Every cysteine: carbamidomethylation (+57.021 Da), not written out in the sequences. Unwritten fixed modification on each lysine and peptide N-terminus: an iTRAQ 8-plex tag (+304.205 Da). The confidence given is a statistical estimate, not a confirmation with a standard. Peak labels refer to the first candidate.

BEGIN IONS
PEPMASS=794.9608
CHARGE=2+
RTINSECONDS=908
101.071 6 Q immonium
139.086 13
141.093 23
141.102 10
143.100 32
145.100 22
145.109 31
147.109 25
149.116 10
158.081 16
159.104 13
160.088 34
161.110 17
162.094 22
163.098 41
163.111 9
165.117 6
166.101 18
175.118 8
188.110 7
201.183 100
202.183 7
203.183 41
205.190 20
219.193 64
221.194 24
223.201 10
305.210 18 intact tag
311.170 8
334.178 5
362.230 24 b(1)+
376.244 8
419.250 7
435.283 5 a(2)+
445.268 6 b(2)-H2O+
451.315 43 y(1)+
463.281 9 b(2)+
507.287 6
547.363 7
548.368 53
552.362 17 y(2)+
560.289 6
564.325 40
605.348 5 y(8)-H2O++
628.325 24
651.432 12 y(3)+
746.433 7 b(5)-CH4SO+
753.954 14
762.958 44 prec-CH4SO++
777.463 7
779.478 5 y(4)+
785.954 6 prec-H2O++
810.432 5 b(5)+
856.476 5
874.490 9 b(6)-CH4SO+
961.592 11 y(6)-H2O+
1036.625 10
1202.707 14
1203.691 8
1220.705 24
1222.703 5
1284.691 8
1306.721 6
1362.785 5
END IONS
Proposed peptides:
1) GTM(ox)SLQVTK (90%)
Explained intensity: 21%
Source protein: Photosystem II extrinsic protein O (psbO, B0JTE4)
Observed mass: 1587.907 Da
Residues the ladder does not order: M3-L5

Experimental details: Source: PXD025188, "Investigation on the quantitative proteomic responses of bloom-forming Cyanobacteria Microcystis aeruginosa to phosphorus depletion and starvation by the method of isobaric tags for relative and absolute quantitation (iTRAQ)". The sample derives from Microcystis aeruginosa. The sample: strain: FACHB-905; material: cells; medium: BG-11 with varied phosphorus; time: 7 days; mixed conditions: phosphorus 5.4 mg/L (2 replicates), 0.054 mg/L (3 replicates), 0 mg/L (3 replicates); fraction: SCX fraction 7. Peptides were produced with trypsin as the protease. For these measurements the instrument was Q Exactive HF and fragmentation was done by HCD.